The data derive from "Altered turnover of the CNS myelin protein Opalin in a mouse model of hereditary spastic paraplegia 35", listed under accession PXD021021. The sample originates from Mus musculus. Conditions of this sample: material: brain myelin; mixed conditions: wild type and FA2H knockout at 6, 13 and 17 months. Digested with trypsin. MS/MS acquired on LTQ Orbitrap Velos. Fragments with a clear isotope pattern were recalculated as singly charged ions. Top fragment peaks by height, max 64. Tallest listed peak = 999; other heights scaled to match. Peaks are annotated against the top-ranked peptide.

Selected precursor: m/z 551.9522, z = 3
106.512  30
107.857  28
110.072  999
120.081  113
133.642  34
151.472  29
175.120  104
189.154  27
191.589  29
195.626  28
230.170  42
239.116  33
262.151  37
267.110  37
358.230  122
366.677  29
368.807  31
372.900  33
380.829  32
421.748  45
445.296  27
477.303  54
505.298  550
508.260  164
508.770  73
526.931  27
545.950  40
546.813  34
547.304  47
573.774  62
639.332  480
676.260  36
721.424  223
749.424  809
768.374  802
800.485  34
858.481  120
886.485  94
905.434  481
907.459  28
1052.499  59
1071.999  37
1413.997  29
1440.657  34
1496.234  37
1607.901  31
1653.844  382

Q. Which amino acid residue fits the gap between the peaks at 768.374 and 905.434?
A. Gap: 137.060 | Match: histidine (H) | Residue mass: 137.059

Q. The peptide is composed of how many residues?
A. It contains 11 residues.

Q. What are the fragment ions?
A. 110.07 is immonium H, 120.08 is immonium F, 175.12 is y1, 230.17 is tag ion, 239.12 is HE-CO internal, 262.15 is y2, 267.11 is HE internal, 358.23 is b1, 477.30 is a2, 505.30 is b2, 508.26 is b6²⁺, 545.95 is p-H2O³⁺, 639.33 is y5, 721.42 is a4, 749.42 is b4, 768.37 is y6, 858.48 is a5, 886.49 is b5, 905.43 is y7, 1052.50 is y8, 1653.84 is p

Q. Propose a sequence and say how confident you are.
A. (tmt)-QFPFHEMFVSR - 99%

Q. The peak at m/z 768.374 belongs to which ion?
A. The m/z 768.374 peak is y6, meaning the last 6 residues (EMFVSR), charge 1+.

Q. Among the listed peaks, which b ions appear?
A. b1, b2, b4, b5 and b6.